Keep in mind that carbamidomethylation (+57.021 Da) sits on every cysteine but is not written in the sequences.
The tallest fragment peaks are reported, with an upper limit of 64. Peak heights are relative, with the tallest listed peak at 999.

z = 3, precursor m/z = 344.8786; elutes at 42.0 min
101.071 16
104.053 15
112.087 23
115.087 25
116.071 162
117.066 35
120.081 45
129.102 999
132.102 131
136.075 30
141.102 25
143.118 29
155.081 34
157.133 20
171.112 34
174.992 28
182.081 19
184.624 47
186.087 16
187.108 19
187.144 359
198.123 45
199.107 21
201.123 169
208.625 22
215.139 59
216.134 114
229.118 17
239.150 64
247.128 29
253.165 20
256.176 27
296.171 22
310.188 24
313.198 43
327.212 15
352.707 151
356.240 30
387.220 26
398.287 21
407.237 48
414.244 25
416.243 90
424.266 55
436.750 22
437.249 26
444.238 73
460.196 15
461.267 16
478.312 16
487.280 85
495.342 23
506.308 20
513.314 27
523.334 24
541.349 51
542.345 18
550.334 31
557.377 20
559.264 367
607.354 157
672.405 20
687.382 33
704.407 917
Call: ISKPGLRVY, almost certain, 99%
Mods: none
Calculated monoisotopic mass: 1031.6128 Da
Precursor error: +1.2 ppm
Bond coverage: 6 of 8
From protein: Small ribosomal subunit protein uS8 (rpsH, P12879)
Protein positions: 80-88
Protein's organism: Bacillus subtilis
Cleavage: one end was not made by the enzyme
Ion assignments: R-NH3 immonium 112.09, Y immonium 136.08, y1 182.08, b2 201.12, GLR internal 327.21, y6^2 352.71, PGLR internal 424.27, y3 437.25, PGLRV internal 523.33, y4 550.33, y5 607.35, y6-NH3 687.38, y6 704.41

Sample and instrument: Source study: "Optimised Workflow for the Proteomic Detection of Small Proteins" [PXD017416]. The sample material stems from Bacillus subtilis subsp. subtilis str. 168. The sample: strain: 168 trp+; material: cells (intracellular proteins); extract: Lys-C digest; method: Q Exactive, HCD. Acquired with HCD fragmentation.